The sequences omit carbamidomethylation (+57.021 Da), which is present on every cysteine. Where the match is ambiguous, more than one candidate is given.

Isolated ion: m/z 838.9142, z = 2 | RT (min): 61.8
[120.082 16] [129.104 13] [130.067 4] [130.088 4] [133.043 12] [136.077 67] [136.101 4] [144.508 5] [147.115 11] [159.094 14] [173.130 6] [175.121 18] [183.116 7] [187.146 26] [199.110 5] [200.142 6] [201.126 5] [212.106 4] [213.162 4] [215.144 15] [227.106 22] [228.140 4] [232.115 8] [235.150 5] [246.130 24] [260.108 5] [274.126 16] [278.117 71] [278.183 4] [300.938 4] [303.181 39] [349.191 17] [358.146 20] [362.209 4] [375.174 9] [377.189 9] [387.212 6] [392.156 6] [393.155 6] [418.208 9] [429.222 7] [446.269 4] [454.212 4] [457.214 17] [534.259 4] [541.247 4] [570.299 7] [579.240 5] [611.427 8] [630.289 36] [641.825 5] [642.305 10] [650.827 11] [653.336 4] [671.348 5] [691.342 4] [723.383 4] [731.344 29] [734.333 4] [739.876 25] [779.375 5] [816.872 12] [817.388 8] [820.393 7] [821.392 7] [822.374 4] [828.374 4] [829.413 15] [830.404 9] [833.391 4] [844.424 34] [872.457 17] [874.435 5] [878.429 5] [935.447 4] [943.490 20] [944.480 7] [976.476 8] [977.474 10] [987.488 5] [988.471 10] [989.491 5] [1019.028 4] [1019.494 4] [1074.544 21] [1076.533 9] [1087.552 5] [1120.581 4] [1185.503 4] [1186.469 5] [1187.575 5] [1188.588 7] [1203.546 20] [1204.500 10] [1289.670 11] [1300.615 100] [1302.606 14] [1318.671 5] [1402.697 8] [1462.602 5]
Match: GGYVPEMVLTPDDQR
Confidence: very high
Next best: none in contention
Elemental formula: C72H113N19O25S; Matched intensity: 51%; Bond coverage: 10 of 14; Cleavage: one end was not made by the enzyme; Order taken from the database: G1-Y3, P5-E6, P11-D12
Annotated peaks:
Imm-Y	136.077
y1	175.121
TP internal	199.110
VL internal	213.162
PE internal	227.106
b3-H2O	260.108
b3	278.117
y2	303.181
a4	349.191
PEM internal	358.146
b4	377.189
y3	418.208
VPEM internal	457.214
PEMVL internal	570.299
y5	630.289
y11-H2O++	641.825
y11-NH3++	642.305
y11++	650.827
PEMVLT internal	671.348
y12-H2O++	691.342
y6	731.344
b7	734.333
prec-NH3++	830.404
b8	833.391
y7	844.424
y8	943.490
y9	1074.544
y11	1300.615

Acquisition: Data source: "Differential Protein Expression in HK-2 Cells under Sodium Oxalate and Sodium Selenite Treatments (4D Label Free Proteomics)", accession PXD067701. The sample material stems from Homo sapiens. Sample details: strain: HK-2; material: cells. Proteins were digested with trypsin. The peptide ions were fragmented by HCD; the mass spectrometer was Q Exactive.